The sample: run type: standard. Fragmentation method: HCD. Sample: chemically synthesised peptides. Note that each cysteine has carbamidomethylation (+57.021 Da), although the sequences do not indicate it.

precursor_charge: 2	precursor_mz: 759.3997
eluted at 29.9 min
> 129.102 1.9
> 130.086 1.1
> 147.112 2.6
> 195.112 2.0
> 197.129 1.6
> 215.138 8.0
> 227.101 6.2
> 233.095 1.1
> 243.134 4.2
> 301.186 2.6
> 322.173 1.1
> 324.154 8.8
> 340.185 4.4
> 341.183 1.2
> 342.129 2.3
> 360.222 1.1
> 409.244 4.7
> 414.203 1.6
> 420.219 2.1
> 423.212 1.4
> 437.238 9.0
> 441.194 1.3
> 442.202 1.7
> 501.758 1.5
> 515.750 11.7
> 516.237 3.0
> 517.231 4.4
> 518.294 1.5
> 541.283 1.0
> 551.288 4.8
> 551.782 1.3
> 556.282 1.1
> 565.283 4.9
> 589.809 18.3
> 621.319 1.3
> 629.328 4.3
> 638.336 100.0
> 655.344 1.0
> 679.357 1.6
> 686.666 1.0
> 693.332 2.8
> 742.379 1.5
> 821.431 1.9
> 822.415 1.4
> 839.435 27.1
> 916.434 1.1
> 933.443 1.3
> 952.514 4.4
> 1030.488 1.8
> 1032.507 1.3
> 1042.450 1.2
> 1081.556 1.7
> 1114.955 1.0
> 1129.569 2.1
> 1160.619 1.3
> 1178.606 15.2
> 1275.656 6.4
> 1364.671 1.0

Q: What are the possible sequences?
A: ELPPEIPSHSANVK
Reliability: 99%

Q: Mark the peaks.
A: 129.102 y1-18 | 130.086 y1-17 | 147.112 y1 | 195.112 PP internal | 215.138 a2 | 227.101 PE internal | 243.134 b2 | 322.173 b3-18 | 324.154 PPE internal | 340.185 b3 | 360.222 y3 | 409.244 a4 | 420.219 y8(2+) | 437.238 b4 | 518.294 y5 | 541.283 y10(2+) | 589.809 y11(2+) | 621.319 PPEIPS internal | 629.328 y12-18(2+) | 638.336 y12(2+) | 655.344 y6 | 679.357 b6 | 742.379 y7 | 821.431 y8-18 | 822.415 y8-17 | 839.435 y8 | 952.514 y9 | 1081.556 y10 | 1178.606 y11 | 1275.656 y12

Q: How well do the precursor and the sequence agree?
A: Theoretical m/z 759.4016; mass error -2.4 ppm.

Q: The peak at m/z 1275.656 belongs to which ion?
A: The peak at m/z 1275.656 belongs to y12, i.e. the last 12 residues (PPEIPSHSANVK), charge 1+.

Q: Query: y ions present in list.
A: y1, y3, y5, y6, y7, y8, y9, y10, y11 and y12.